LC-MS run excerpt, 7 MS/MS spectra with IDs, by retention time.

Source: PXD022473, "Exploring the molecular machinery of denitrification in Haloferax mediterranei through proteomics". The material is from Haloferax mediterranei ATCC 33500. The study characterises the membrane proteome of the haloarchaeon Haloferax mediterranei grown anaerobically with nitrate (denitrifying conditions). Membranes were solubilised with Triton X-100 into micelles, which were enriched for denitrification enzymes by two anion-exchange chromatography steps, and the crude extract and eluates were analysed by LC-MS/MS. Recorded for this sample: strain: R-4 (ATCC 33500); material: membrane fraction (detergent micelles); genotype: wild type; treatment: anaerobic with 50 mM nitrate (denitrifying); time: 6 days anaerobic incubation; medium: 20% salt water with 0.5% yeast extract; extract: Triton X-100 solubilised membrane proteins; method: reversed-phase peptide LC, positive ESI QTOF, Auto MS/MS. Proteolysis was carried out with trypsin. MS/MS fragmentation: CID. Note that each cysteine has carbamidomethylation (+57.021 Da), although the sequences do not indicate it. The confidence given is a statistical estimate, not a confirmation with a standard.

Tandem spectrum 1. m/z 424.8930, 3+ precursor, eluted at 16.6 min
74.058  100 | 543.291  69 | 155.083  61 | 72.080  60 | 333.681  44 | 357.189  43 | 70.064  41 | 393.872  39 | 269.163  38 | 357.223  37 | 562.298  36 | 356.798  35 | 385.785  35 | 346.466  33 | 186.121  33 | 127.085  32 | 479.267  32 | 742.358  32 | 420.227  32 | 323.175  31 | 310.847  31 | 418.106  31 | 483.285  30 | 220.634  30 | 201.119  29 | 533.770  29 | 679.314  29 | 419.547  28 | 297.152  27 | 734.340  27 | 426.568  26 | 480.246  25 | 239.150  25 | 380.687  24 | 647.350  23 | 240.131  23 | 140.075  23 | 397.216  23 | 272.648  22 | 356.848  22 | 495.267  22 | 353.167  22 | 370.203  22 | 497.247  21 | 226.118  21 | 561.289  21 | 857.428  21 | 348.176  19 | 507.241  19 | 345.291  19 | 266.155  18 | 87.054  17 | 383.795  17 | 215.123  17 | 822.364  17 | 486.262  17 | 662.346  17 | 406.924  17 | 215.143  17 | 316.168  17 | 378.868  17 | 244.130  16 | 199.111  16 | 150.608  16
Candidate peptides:
- GPAATVNTGETVR, fairly high
Modifications: none
Share of listed intensity explained: 34%
From protein: Copper-containing nitrite reductase (aniA, I3R6L2)
Protein positions: 251-263
Fragment matches:
74.058  100 imm(T) | 543.291  69 y5-H2O | 155.083  61 b2 | 72.080  60 imm(V) | 333.681  44 unassigned | 357.189  43 unassigned | 70.064  41 imm(P) | 393.872  39 unassigned | 269.163  38 unassigned | 357.223  37 y3-H2O | 562.298  36 unassigned | 356.798  35 unassigned | 385.785  35 unassigned | 346.466  33 unassigned | 186.121  33 unassigned | 127.085  32 a2 | 479.267  32 b6-H2O | 742.358  32 unassigned | 420.227  32 unassigned | 323.175  31 unassigned | 310.847  31 unassigned | 418.106  31 unassigned | 483.285  30 unassigned | 220.634  30 unassigned | 201.119  29 unassigned | 533.770  29 unassigned | 679.314  29 unassigned | 419.547  28 unassigned | 297.152  27 b4 | 734.340  27 unassigned | 426.568  26 unassigned | 480.246  25 y9-NH3++ | 239.150  25 unassigned | 380.687  24 unassigned | 647.350  23 unassigned | 240.131  23 int. PAA | 140.075  23 unassigned | 397.216  23 unassigned | 272.648  22 unassigned | 356.848  22 unassigned | 495.267  22 unassigned | 353.167  22 unassigned | 370.203  22 unassigned | 497.247  21 unassigned | 226.118  21 b3 | 561.289  21 y5 | 857.428  21 unassigned | 348.176  19 unassigned | 507.241  19 unassigned | 345.291  19 unassigned | 266.155  18 unassigned | 87.054  17 imm(N) | 383.795  17 unassigned | 215.123  17 unassigned | 822.364  17 unassigned | 486.262  17 y4-H2O | 662.346  17 y6 | 406.924  17 unassigned | 215.143  17 unassigned | 316.168  17 unassigned | 378.868  17 unassigned | 244.130  16 y4-NH3++ | 199.111  16 unassigned | 150.608  16 unassigned

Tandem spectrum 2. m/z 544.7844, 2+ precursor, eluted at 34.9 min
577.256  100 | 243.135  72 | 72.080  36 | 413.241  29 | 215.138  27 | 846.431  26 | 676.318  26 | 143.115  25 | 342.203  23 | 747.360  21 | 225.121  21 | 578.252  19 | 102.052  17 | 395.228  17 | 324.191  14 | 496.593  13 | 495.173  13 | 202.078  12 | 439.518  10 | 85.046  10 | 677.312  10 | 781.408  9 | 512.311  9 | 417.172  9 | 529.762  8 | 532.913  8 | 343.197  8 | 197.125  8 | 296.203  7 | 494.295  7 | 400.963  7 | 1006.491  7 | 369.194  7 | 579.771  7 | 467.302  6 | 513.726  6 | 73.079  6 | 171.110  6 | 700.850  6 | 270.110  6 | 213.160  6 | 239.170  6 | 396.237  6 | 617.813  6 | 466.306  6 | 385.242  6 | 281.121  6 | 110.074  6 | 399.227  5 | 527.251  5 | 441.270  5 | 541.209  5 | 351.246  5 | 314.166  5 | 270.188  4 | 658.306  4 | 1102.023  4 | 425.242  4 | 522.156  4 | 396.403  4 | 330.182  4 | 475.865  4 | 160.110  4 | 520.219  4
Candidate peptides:
- ELVAVGETDR, fairly high
Modifications: none
Share of listed intensity explained: 57%
From protein: Cytochrome Fbr (hcpG, I3R3Y9)
Protein positions: 409-418
Fragment matches:
577.256  100 y5 | 243.135  72 b2 | 72.080  36 imm(V) | 413.241  29 b4 | 215.138  27 a2 | 846.431  26 y8 | 676.318  26 y6 | 143.115  25 unassigned | 342.203  23 b3 | 747.360  21 y7 | 225.121  21 b2-H2O | 578.252  19 unassigned | 102.052  17 unassigned | 395.228  17 b4-H2O | 324.191  14 b3-H2O | 496.593  13 unassigned | 495.173  13 unassigned | 202.078  12 unassigned | 439.518  10 unassigned | 85.046  10 unassigned | 677.312  10 unassigned | 781.408  9 b8-H2O | 512.311  9 b5 | 417.172  9 unassigned | 529.762  8 unassigned | 532.913  8 unassigned | 343.197  8 unassigned | 197.125  8 unassigned | 296.203  7 unassigned | 494.295  7 b5-H2O | 400.963  7 unassigned | 1006.491  7 unassigned | 369.194  7 unassigned | 579.771  7 unassigned | 467.302  6 unassigned | 513.726  6 unassigned | 73.079  6 unassigned | 171.110  6 unassigned | 700.850  6 unassigned | 270.110  6 unassigned | 213.160  6 int. LV | 239.170  6 unassigned | 396.237  6 unassigned | 617.813  6 unassigned | 466.306  6 unassigned | 385.242  6 a4 | 281.121  6 unassigned | 110.074  6 unassigned | 399.227  5 unassigned | 527.251  5 unassigned | 441.270  5 unassigned | 541.209  5 unassigned | 351.246  5 unassigned | 314.166  5 unassigned | 270.188  4 unassigned | 658.306  4 y6-H2O | 1102.023  4 unassigned | 425.242  4 unassigned | 522.156  4 unassigned | 396.403  4 unassigned | 330.182  4 unassigned | 475.865  4 unassigned | 160.110  4 unassigned | 520.219  4 unassigned

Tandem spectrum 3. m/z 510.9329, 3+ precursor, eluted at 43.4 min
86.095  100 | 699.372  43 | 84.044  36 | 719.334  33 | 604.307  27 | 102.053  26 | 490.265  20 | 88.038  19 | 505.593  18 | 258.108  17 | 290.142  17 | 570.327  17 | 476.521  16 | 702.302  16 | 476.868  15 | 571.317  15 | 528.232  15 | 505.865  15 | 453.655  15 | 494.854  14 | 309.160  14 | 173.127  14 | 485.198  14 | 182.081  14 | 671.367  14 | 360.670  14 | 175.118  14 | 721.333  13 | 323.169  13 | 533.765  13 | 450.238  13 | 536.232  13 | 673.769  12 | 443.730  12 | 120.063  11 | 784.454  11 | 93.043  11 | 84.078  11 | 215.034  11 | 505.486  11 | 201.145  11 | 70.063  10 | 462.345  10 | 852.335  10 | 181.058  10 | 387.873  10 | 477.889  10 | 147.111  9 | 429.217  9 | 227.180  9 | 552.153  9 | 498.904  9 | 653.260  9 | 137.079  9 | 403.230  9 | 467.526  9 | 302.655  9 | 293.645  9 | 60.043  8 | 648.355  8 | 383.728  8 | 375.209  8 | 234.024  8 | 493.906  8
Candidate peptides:
- KAIEQELDNSLDR, high
Modifications: none
Share of listed intensity explained: 36%
From protein: Aldo/keto reductase (HFX_1244, I3R3Z7)
Protein positions: 102-114
Fragment matches:
86.095  100 imm(L/I) | 699.372  43 b6 | 84.044  36 imm(E-H2O) | 719.334  33 y6 | 604.307  27 y5 | 102.053  26 unassigned | 490.265  20 y4 | 88.038  19 unassigned | 505.593  18 unassigned | 258.108  17 unassigned | 290.142  17 y2 | 570.327  17 b5 | 476.521  16 unassigned | 702.302  16 y6-NH3 | 476.868  15 unassigned | 571.317  15 unassigned | 528.232  15 unassigned | 505.865  15 unassigned | 453.655  15 unassigned | 494.854  14 unassigned | 309.160  14 unassigned | 173.127  14 unassigned | 485.198  14 unassigned | 182.081  14 unassigned | 671.367  14 unassigned | 360.670  14 unassigned | 175.118  14 y1 | 721.333  13 unassigned | 323.169  13 unassigned | 533.765  13 unassigned | 450.238  13 unassigned | 536.232  13 unassigned | 673.769  12 unassigned | 443.730  12 unassigned | 120.063  11 unassigned | 784.454  11 unassigned | 93.043  11 unassigned | 84.078  11 unassigned | 215.034  11 unassigned | 505.486  11 unassigned | 201.145  11 unassigned | 70.063  10 unassigned | 462.345  10 unassigned | 852.335  10 unassigned | 181.058  10 unassigned | 387.873  10 unassigned | 477.889  10 unassigned | 147.111  9 unassigned | 429.217  9 unassigned | 227.180  9 unassigned | 552.153  9 unassigned | 498.904  9 unassigned | 653.260  9 unassigned | 137.079  9 unassigned | 403.230  9 y3 | 467.526  9 unassigned | 302.655  9 y5++ | 293.645  9 y5-H2O++ | 60.043  8 unassigned | 648.355  8 unassigned | 383.728  8 unassigned | 375.209  8 unassigned | 234.024  8 unassigned | 493.906  8 unassigned

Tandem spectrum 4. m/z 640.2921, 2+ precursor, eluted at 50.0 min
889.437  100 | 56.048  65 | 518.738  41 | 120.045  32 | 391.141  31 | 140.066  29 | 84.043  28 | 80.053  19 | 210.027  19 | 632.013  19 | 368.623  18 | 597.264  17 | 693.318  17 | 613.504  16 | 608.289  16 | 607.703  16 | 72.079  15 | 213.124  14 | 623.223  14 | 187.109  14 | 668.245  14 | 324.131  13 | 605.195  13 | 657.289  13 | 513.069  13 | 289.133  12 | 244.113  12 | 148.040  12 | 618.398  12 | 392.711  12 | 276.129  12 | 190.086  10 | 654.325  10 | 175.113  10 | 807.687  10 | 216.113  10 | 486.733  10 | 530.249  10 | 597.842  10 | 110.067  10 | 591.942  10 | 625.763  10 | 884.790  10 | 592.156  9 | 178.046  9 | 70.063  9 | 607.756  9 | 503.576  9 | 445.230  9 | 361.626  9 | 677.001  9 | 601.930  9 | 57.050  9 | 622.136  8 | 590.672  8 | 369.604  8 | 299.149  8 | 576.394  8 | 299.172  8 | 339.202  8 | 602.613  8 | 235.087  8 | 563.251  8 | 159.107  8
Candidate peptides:
- GWM(+15.99)PVYPEER, fairly high
Modifications: oxidation on M3
Share of listed intensity explained: 28%
From protein: Respiratory nitrate reductase subunit alpha (narG, I3R9M9)
Protein positions: 580-589
Fragment matches:
889.437  100 y7 | 56.048  65 unassigned | 518.738  41 y8++ | 120.045  32 unassigned | 391.141  31 b3 | 140.066  29 unassigned | 84.043  28 imm(E-H2O) | 80.053  19 unassigned | 210.027  19 unassigned | 632.013  19 unassigned | 368.623  18 unassigned | 597.264  17 unassigned | 693.318  17 y5 | 613.504  16 unassigned | 608.289  16 prec-CH4SO++ | 607.703  16 unassigned | 72.079  15 imm(V) | 213.124  14 unassigned | 623.223  14 unassigned | 187.109  14 unassigned | 668.245  14 unassigned | 324.131  13 unassigned | 605.195  13 unassigned | 657.289  13 unassigned | 513.069  13 unassigned | 289.133  12 unassigned | 244.113  12 unassigned | 148.040  12 unassigned | 618.398  12 unassigned | 392.711  12 unassigned | 276.129  12 unassigned | 190.086  10 unassigned | 654.325  10 unassigned | 175.113  10 unassigned | 807.687  10 unassigned | 216.113  10 a2 | 486.733  10 unassigned | 530.249  10 y4 | 597.842  10 unassigned | 110.067  10 unassigned | 591.942  10 unassigned | 625.763  10 unassigned | 884.790  10 unassigned | 592.156  9 unassigned | 178.046  9 unassigned | 70.063  9 imm(P) | 607.756  9 unassigned | 503.576  9 unassigned | 445.230  9 unassigned | 361.626  9 unassigned | 677.001  9 unassigned | 601.930  9 unassigned | 57.050  9 unassigned | 622.136  8 unassigned | 590.672  8 unassigned | 369.604  8 unassigned | 299.149  8 unassigned | 576.394  8 unassigned | 299.172  8 unassigned | 339.202  8 unassigned | 602.613  8 unassigned | 235.087  8 unassigned | 563.251  8 unassigned | 159.107  8 unassigned

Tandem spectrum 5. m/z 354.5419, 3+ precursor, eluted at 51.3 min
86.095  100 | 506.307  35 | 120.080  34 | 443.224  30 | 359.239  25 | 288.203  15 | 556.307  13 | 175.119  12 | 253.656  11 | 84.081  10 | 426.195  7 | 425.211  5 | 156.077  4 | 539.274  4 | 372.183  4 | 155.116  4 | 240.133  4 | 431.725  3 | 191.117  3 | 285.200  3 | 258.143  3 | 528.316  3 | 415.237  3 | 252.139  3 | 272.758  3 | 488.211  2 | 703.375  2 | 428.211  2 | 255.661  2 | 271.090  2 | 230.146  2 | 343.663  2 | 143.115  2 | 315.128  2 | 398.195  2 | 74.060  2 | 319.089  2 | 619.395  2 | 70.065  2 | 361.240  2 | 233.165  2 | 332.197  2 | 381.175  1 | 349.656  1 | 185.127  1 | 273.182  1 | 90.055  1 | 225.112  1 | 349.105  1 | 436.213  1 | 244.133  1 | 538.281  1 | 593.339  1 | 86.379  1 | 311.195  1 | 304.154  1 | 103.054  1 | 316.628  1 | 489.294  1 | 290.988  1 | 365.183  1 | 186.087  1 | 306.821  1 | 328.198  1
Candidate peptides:
- KENALFALR, high
Modifications: none
Share of listed intensity explained: 81%
From protein: proline dehydrogenase (yusM, I3R1E5)
Protein positions: 266-274
Fragment matches:
86.095  100 imm(L/I) | 506.307  35 y4 | 120.080  34 imm(F) | 443.224  30 b4 | 359.239  25 y3 | 288.203  15 y2 | 556.307  13 b5 | 175.119  12 y1 | 253.656  11 y4++ | 84.081  10 imm(K-NH3) | 426.195  7 b4-NH3 | 425.211  5 b4-H2O | 156.077  4 unassigned | 539.274  4 unassigned | 372.183  4 b3 | 155.116  4 unassigned | 240.133  4 b2-H2O | 431.725  3 unassigned | 191.117  3 unassigned | 285.200  3 unassigned | 258.143  3 b2 | 528.316  3 a5 | 415.237  3 unassigned | 252.139  3 unassigned | 272.758  3 unassigned | 488.211  2 unassigned | 703.375  2 b6 | 428.211  2 int. ENAL | 255.661  2 unassigned | 271.090  2 unassigned | 230.146  2 a2 | 343.663  2 unassigned | 143.115  2 unassigned | 315.128  2 int. ENA | 398.195  2 unassigned | 74.060  2 unassigned | 319.089  2 unassigned | 619.395  2 y5 | 70.065  2 unassigned | 361.240  2 unassigned | 233.165  2 unassigned | 332.197  2 int. ALF | 381.175  1 unassigned | 349.656  1 unassigned | 185.127  1 int. AL | 273.182  1 unassigned | 90.055  1 unassigned | 225.112  1 unassigned | 349.105  1 unassigned | 436.213  1 unassigned | 244.133  1 unassigned | 538.281  1 unassigned | 593.339  1 unassigned | 86.379  1 unassigned | 311.195  1 unassigned | 304.154  1 unassigned | 103.054  1 unassigned | 316.628  1 unassigned | 489.294  1 unassigned | 290.988  1 unassigned | 365.183  1 unassigned | 186.087  1 int. NA | 306.821  1 unassigned | 328.198  1 unassigned

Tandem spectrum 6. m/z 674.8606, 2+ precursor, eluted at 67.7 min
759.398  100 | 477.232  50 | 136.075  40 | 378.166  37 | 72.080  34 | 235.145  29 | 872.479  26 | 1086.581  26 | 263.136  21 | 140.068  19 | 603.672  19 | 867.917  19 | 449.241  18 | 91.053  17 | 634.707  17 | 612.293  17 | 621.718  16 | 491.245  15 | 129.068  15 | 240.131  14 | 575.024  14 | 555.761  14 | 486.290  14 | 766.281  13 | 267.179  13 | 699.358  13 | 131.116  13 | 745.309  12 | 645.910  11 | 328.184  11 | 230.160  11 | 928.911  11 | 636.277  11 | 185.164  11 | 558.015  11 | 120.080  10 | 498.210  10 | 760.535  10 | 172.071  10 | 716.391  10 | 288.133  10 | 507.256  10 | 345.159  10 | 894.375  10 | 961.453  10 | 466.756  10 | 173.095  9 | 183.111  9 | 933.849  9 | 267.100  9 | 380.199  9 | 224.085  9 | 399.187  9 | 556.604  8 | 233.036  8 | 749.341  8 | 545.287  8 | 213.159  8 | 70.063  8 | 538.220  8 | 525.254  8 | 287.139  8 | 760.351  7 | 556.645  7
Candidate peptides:
- YVDVLPTIEGSR, fairly high
Modifications: none
Share of listed intensity explained: 41%
From protein: Diguanylate cyclase (dox, I3R7Z9)
Protein positions: 209-220
Fragment matches:
759.398  100 y7 | 477.232  50 b4 | 136.075  40 imm(Y) | 378.166  37 b3 | 72.080  34 imm(V) | 235.145  29 a2 | 872.479  26 y8 | 1086.581  26 y10 | 263.136  21 b2 | 140.068  19 unassigned | 603.672  19 unassigned | 867.917  19 unassigned | 449.241  18 a4 | 91.053  17 unassigned | 634.707  17 unassigned | 612.293  17 unassigned | 621.718  16 unassigned | 491.245  15 unassigned | 129.068  15 unassigned | 240.131  14 unassigned | 575.024  14 unassigned | 555.761  14 unassigned | 486.290  14 unassigned | 766.281  13 unassigned | 267.179  13 unassigned | 699.358  13 unassigned | 131.116  13 unassigned | 745.309  12 unassigned | 645.910  11 unassigned | 328.184  11 int. DVL | 230.160  11 unassigned | 928.911  11 unassigned | 636.277  11 unassigned | 185.164  11 unassigned | 558.015  11 unassigned | 120.080  10 unassigned | 498.210  10 unassigned | 760.535  10 unassigned | 172.071  10 unassigned | 716.391  10 unassigned | 288.133  10 unassigned | 507.256  10 unassigned | 345.159  10 unassigned | 894.375  10 unassigned | 961.453  10 unassigned | 466.756  10 unassigned | 173.095  9 unassigned | 183.111  9 unassigned | 933.849  9 unassigned | 267.100  9 unassigned | 380.199  9 y7++ | 224.085  9 unassigned | 399.187  9 unassigned | 556.604  8 unassigned | 233.036  8 unassigned | 749.341  8 unassigned | 545.287  8 unassigned | 213.159  8 unassigned | 70.063  8 imm(P) | 538.220  8 unassigned | 525.254  8 unassigned | 287.139  8 unassigned | 760.351  7 unassigned | 556.645  7 unassigned

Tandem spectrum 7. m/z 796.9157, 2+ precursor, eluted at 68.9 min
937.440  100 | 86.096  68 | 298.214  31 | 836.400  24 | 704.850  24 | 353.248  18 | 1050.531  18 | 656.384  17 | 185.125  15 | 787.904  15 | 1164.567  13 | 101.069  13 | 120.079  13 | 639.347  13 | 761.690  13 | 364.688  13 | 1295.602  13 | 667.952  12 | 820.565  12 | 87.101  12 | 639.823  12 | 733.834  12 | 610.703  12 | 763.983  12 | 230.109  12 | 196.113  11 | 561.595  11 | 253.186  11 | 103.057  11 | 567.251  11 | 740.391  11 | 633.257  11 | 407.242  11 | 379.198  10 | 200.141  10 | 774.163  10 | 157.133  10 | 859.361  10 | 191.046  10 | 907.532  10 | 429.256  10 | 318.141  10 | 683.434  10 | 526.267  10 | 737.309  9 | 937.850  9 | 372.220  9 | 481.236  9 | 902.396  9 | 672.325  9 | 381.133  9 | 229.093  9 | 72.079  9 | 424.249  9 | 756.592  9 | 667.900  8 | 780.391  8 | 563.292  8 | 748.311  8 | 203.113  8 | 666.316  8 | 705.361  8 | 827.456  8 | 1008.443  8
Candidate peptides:
- LALMNITGTTDESVK, fairly high
Modifications: none
Share of listed intensity explained: 46%
From protein: Cobalamin biosynthesis protein (HFX_5057, I3R9I4)
Protein positions: 11-25
Fragment matches:
937.440  100 y9 | 86.096  68 imm(L/I) | 298.214  31 b3 | 836.400  24 y8 | 704.850  24 y13++ | 353.248  18 unassigned | 1050.531  18 y10 | 656.384  17 b6 | 185.125  15 b2 | 787.904  15 prec-H2O++ | 1164.567  13 y11 | 101.069  13 unassigned | 120.079  13 unassigned | 639.347  13 b6-NH3 | 761.690  13 unassigned | 364.688  13 unassigned | 1295.602  13 y12 | 667.952  12 unassigned | 820.565  12 unassigned | 87.101  12 imm(L/I) iso1 | 639.823  12 unassigned | 733.834  12 unassigned | 610.703  12 unassigned | 763.983  12 unassigned | 230.109  12 unassigned | 196.113  11 unassigned | 561.595  11 unassigned | 253.186  11 unassigned | 103.057  11 unassigned | 567.251  11 unassigned | 740.391  11 b7-NH3 | 633.257  11 unassigned | 407.242  11 unassigned | 379.198  10 unassigned | 200.141  10 unassigned | 774.163  10 unassigned | 157.133  10 a2 | 859.361  10 unassigned | 191.046  10 unassigned | 907.532  10 unassigned | 429.256  10 b4 | 318.141  10 unassigned | 683.434  10 unassigned | 526.267  10 b5-NH3 | 737.309  9 unassigned | 937.850  9 unassigned | 372.220  9 unassigned | 481.236  9 unassigned | 902.396  9 unassigned | 672.325  9 unassigned | 381.133  9 unassigned | 229.093  9 unassigned | 72.079  9 imm(V) | 424.249  9 unassigned | 756.592  9 unassigned | 667.900  8 unassigned | 780.391  8 unassigned | 563.292  8 unassigned | 748.311  8 unassigned | 203.113  8 unassigned | 666.316  8 unassigned | 705.361  8 unassigned | 827.456  8 unassigned | 1008.443  8 unassigned